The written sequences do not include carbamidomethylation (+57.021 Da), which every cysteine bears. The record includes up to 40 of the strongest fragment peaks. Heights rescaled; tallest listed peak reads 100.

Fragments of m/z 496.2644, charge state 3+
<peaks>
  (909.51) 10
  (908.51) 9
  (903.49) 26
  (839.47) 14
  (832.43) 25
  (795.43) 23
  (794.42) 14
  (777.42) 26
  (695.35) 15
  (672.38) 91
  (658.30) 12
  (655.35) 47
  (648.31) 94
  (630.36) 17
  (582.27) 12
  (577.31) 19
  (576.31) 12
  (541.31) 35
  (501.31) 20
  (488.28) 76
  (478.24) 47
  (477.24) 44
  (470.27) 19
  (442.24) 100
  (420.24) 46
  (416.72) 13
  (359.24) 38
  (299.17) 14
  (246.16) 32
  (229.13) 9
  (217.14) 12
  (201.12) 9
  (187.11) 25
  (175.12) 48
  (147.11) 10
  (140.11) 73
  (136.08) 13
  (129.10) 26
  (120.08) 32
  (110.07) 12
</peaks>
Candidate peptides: {"RGLDVNK(prop)CEIAR": "90%"}
Formula: C61H107N21O20S
Calculated monoisotopic mass: 1485.7722 Da
Precursor error: -0.6 ppm
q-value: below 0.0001
Protein: Coronin-1C (CORO1C, Q9ULV4)
Measured neutral mass: 1485.771 Da
Fragment matches:
175.12	y1
229.13	y2-NH3
246.16	y2
299.17	NK(prop) internal
359.24	y3
416.72	y6++
420.24	b7++
442.24	b4
470.27	y4-H2O
488.28	y4
541.31	b5
648.31	y5
655.35	b6
832.43	y6
839.47	b7

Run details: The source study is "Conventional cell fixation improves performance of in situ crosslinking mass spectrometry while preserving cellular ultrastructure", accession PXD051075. Species in the dataset: Escherichia coli and Homo sapiens. The peptides come from proteins digested with trypsin. Instrument: Orbitrap Eclipse, HCD.